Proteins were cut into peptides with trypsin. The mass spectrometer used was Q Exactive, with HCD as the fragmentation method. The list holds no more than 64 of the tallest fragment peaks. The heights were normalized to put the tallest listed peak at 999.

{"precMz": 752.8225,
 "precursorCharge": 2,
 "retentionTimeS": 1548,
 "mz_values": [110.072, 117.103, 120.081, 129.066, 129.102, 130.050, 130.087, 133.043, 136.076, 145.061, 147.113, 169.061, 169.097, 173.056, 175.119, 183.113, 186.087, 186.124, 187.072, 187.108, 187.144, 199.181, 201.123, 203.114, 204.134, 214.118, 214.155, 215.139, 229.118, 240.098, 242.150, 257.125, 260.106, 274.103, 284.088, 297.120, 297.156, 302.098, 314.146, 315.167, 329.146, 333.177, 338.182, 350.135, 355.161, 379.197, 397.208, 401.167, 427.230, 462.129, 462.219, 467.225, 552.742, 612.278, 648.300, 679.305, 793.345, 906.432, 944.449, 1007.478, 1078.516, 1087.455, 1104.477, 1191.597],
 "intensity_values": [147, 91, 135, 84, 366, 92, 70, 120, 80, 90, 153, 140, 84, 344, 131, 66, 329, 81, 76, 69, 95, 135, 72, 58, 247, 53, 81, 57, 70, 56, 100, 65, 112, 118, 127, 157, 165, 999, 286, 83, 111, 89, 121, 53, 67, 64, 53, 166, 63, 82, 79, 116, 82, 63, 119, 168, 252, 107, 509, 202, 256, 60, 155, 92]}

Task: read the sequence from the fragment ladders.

The precursor ion at m/z 752.8225 carries charge 2+, so its neutral mass is 1503.630 Da.

y fragments, read from the C-terminus, starting with one water and one proton (19.018):
y1 147.113: +128.095 = K
y2 204.134: +57.021 = G
y3 333.177: +129.043 = E
y4 462.219: +129.042 = E
y5 648.300: +186.081 = W
y ion 944.449: +296.149 = a gap (residues unknown)
y ion 1104.477: +160.028 = C(+57.02)
From the last y ion to the whole peptide (MH+): 400.16 = a gap (residues unknown)

Series: b; read from: N-terminus; start: a proton (1.007):
b2 173.056: +172.049 = a gap that fits D + G (order open)
b3 302.098: +129.042 = E
b4 401.167: +99.069 = V

The steps fix <gap 172.049>EVC[Carbamidomethyl]<gap 296.149>WEEGK, where a mass stands for residues that they leave open.

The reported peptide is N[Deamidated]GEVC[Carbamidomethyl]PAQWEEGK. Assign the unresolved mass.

Gap 172.049 -> N[Deamidated]G (172.048)
Gap 296.149 -> PAQ (296.148)
Calculated mass 1503.630 Da; observed 1503.630 Da.

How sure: 0.98
Peaks accounted for:
147.113	y(1)
204.134	y(2)
333.177	y(3)
462.219	y(4)
648.300	y(5)
944.449	y(8)
1104.477	y(9)
552.742	y(9)(2+)
173.056	b(2)
302.098	b(3)
401.167	b(4)
129.102	y(1)-18
130.087	y(1)-17
186.124	y(2)-18
187.108	y(2)-17
315.167	y(3)-18
1087.455	y(9)-17
284.088	b(3)-18
145.061	a(2)
274.103	a(3)
297.156	int PAQ
612.278	int PAQWE
133.043	Imm-C(cam)